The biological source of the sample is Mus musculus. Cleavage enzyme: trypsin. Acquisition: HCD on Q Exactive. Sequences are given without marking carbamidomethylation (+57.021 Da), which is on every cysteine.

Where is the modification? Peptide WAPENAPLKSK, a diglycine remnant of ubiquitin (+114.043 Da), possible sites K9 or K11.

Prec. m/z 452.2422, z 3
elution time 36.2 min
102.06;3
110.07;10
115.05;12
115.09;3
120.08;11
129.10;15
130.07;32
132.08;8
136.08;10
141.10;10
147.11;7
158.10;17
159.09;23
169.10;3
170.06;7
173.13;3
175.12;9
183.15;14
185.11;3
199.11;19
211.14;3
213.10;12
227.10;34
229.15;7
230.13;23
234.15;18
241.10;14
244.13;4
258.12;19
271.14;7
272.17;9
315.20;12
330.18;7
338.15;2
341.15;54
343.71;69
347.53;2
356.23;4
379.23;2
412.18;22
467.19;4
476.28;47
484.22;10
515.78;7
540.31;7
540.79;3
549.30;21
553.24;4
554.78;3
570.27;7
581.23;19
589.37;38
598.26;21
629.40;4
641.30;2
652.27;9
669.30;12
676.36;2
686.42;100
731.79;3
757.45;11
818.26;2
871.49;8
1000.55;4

Ion evidence (y1 at 147.11 and y2 at 234.15) fits K9, not K11. Site: K9. Peptide: WAPENAPLK(gg)SK.

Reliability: 99%
Marked peaks: 147.11 y1; 234.15 y2; 476.28 y3; 589.37 y4; 686.42 y5; 343.71 y5 2+; 757.45 y6; 379.23 y6 2+; 871.49 y7; 1000.55 y8; 549.30 y9 2+; 258.12 b2; 484.22 b4; 598.26 b5; 669.30 b6; 129.10 y1-H2O; 540.79 y9-NH3 2+; 581.23 b5-NH3; 652.27 b6-NH3; 230.13 a2; 570.27 a5; 641.30 a6; 141.10 int AP-CO; 169.10 int AP; 183.15 int PL-CO; 199.11 int PE-CO; 211.14 int PL; 227.10 int PE; 330.18 int K(gg)S; 341.15 int PEN; 356.23 int LK(gg); 412.18 int APEN; 540.31 int PLK(gg)S; 102.06 Imm-E; 159.09 Imm-W